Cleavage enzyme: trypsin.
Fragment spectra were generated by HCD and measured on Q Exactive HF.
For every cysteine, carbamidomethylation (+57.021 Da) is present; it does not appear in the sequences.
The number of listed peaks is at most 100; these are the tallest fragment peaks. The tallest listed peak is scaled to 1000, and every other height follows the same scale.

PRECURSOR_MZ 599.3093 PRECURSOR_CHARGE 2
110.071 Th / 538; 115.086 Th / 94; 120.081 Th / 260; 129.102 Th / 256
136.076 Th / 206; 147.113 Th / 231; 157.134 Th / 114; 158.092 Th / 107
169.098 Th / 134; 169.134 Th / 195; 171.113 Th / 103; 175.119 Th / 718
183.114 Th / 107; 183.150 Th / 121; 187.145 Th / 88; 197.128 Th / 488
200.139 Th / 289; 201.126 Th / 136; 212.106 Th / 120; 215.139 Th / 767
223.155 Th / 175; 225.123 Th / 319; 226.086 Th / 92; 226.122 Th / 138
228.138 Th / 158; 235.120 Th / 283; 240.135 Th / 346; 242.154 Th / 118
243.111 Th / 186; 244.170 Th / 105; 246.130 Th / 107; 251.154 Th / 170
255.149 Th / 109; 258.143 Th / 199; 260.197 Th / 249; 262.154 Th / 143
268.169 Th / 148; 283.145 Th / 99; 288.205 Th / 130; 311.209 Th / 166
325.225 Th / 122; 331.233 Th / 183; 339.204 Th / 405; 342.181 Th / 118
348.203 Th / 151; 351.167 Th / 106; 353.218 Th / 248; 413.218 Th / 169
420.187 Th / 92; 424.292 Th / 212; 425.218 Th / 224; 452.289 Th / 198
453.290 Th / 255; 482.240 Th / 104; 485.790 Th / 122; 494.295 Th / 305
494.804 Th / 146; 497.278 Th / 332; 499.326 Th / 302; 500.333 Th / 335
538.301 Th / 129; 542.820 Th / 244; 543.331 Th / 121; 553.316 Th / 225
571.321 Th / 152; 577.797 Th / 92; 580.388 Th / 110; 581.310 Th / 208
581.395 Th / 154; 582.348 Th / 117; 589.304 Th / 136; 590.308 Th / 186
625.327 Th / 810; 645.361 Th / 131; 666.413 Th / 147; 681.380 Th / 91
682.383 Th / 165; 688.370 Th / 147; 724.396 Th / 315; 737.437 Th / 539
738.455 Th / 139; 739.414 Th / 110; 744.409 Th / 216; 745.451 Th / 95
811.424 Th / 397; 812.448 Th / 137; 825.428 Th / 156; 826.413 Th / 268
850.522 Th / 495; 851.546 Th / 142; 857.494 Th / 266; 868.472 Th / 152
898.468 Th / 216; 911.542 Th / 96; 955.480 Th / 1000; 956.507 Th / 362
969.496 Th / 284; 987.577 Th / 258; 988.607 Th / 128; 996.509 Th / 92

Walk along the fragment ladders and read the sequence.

Neutral mass 1196.604 Da (precursor m/z 599.3093, 2+).

Series: y; read from: C-terminus; start: water plus a proton (19.018):
y1 175.119: +156.101 = R
y2 262.154: +87.035 = S
y3 425.218: +163.064 = Y
y4 538.301: +113.083 = L/I
y5 625.327: +87.026 = S
y6 724.396: +99.069 = V
y7 811.424: +87.028 = S
y8 898.468: +87.044 = S
y9 955.480: +57.012 = G
The last y ion falls 242.13 short of MH+, which corresponds to a gap that could be E + L/I, or K + N

Sequence with mass gaps: [242.13 Da]GSSVSLYSR. Each L may be isoleucine.

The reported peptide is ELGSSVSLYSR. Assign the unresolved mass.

EL weighs 242.127, for the gap of 242.13.
Peptide mass: 1196.604 Da (calculated).

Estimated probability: 0.99
Fragment annotation: y9 at 955.480, y5 at 625.327, a2 at 215.139, y1 at 175.119, y7 at 811.424, int LGS-H2O at 240.135, b2-H2O at 225.123, y6 at 724.396, y3 at 425.218, y8 at 898.468, imm Y at 136.076, int LGS at 258.143, precursor-H2O 2+ at 590.308, y2 at 262.154, y4 at 538.301, y1-NH3 at 158.092